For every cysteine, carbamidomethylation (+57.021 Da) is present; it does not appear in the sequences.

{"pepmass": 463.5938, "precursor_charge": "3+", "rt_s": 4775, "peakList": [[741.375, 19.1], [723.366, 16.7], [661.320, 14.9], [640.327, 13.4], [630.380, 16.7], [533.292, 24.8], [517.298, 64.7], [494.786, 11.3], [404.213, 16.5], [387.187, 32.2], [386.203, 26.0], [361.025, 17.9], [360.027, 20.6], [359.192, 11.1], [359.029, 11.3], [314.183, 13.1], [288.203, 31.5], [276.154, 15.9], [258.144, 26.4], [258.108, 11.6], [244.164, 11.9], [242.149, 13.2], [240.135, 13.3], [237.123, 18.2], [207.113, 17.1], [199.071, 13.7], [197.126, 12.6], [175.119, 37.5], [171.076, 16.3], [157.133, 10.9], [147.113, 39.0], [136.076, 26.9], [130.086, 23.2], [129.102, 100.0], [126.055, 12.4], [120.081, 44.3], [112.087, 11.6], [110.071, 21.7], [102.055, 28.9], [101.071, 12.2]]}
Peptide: ESALKETLLQEK
Match confidence: firm
Calculated monoisotopic mass: 1387.7559 Da; Error: +2.7 ppm; Cleavages seen: 6 of 11
Annotation: y1-H2O+ at 129.102, y4+ at 517.298, y1+ at 147.113, y3-NH3+ at 387.187, a1+ at 102.055, y2-H2O+ at 258.144, y3-H2O+ at 386.203, y1-NH3+ at 130.086, b7-H2O+ at 741.375, y5+ at 630.380, y3+ at 404.213, y2+ at 276.154, b2-H2O+ at 199.071, b6-H2O+ at 640.327, imm Q at 101.071, y8++ at 494.786, int KET at 359.192

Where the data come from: The sample comes from Homo sapiens. Sample conditions: strain: primary erythroid progenitor (CFU-E) cells; material: whole cell lysate; clinical group: healthy donor; treatment: unstimulated, growth factor deprived; method: label-free LC-MS/MS, Q Exactive. Enzyme used for proteolysis: trypsin. MS/MS fragmentation: HCD.